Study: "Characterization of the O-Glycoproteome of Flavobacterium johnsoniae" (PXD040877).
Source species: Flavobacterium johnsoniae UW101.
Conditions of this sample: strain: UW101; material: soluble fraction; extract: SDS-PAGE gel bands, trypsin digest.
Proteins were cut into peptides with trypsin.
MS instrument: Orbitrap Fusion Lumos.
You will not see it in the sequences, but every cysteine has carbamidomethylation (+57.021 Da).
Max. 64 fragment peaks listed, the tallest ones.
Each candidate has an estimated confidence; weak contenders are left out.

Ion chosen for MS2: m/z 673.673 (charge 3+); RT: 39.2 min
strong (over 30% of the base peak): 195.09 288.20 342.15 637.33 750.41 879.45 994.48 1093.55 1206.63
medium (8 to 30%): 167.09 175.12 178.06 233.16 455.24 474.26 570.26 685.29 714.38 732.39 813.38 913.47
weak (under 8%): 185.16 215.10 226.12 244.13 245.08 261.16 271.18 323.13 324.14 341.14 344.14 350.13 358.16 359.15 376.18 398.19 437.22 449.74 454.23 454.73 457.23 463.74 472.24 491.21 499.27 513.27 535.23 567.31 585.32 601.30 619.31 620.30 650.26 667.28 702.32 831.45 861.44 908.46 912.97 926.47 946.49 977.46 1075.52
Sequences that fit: {"GHFLDDKLVDELYGEIR": 0.99}
Mods: none
Chemical formula: C91H139N23O29
Calculated monoisotopic mass: 2018.0109 Da
Share of listed intensity explained: 86%
Backbone bonds with an ion: 14 of 16
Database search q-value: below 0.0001
From protein: 2OG-Fe(II) oxygenase (Fjoh_2839, A5FG14)
Protein positions: 41-57
Species: Flavobacterium johnsoniae
Order taken from the database: G1-H2, G14-E15
Peak labels: b2 (195.09) | y8 (994.48) | y9 (1093.55) | y5 (637.33) | y7 (879.45) | b3 (342.15) | y6 (750.41) | y2 (288.20) | y10 (1206.63) | y4 (474.26) | a2 (167.09) | b6 (685.29) | y1 (175.12) | b5 (570.26) | b7 (813.38) | y15^2 13C (913.47) | internal FL-CO (233.16) | b4 (455.24) | y15^2 (912.97) | b8 (926.47) | internal FLDD (491.21) | y7-H2O (861.44) | y5-NH3 (620.30) | b8-H2O^2 (454.73) | internal LDDK (472.24) | internal DK (244.13) | y2-NH3 (271.18) | internal FL (261.16) | internal DE (245.08) | b8-H2O (908.46) | b3-H2O (324.14) | internal LDD (344.14) | b6-H2O (667.28) | internal DDK (359.15) | internal YGE (350.13) | internal DEL (358.16) | internal VD (215.10) | y4-NH3 (457.23) | b7-H2O^2 (398.19) | b8^2 (463.74) | y8-NH3 (977.46) | internal FLD (376.18) | b9^2 (513.27)